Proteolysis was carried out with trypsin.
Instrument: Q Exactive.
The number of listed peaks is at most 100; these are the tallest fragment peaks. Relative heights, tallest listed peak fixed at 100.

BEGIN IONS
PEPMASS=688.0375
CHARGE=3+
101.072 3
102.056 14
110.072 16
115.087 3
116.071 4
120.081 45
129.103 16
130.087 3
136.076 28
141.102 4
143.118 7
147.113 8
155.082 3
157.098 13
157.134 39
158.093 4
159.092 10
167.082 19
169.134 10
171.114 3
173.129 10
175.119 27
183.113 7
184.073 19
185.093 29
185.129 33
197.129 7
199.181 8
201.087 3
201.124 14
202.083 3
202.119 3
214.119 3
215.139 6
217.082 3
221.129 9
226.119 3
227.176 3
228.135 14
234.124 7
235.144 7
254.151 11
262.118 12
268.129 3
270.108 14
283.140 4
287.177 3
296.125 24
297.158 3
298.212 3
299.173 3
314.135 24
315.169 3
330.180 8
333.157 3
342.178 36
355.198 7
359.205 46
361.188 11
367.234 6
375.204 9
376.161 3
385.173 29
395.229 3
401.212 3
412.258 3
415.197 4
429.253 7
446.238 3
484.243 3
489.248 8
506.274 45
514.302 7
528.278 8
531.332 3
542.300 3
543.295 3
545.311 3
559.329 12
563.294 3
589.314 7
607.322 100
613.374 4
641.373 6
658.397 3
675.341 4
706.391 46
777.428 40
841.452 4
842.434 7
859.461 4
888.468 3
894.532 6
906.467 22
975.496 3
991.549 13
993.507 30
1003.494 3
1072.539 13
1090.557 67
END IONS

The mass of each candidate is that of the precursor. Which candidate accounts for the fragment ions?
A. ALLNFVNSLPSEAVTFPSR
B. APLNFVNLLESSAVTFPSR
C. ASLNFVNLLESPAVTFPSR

(A)

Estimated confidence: 0.99
Identified fragments:
102.056 immonium E
120.081 immonium F
143.118 internal-AV-CO
157.098 internal-PS-CO
157.134 a2
158.093 y1-NH3
167.082 internal-PS-H2O
171.114 internal-AV
173.129 internal-SL-CO
175.119 y1
183.113 internal-SL-H2O
184.073 internal-NS-H2O
185.093 internal-PS
185.129 b2
199.181 internal-LL-CO
201.087 internal-EA
201.124 internal-SL
202.083 internal-NS
214.119 internal-VN
217.082 internal-SE
227.176 internal-LL
228.135 internal-LN
234.124 internal-NF-CO
262.118 internal-NF
296.125 internal-PSE-H2O
297.158 internal-NSL-H2O
298.212 b3
314.135 internal-PSE
315.169 internal-NSL
342.178 y3-NH3
359.205 y3
361.188 internal-NFV
375.204 internal-LNF
385.173 internal-PSEA
395.229 b4-NH3
412.258 b4
484.243 internal-PSEAV
489.248 y4-NH3
506.274 y4
531.332 a5
542.300 b5-NH3
559.329 b5
589.314 y5-H2O
607.322 y5
641.373 b6-NH3
658.397 b6
706.391 y6
777.428 y7
841.452 b8-H2O
842.434 b8-NH3
859.461 b8
888.468 y8-H2O
906.467 y8
975.496 y9-H2O
993.507 y9
1072.539 y10-H2O
1090.557 y10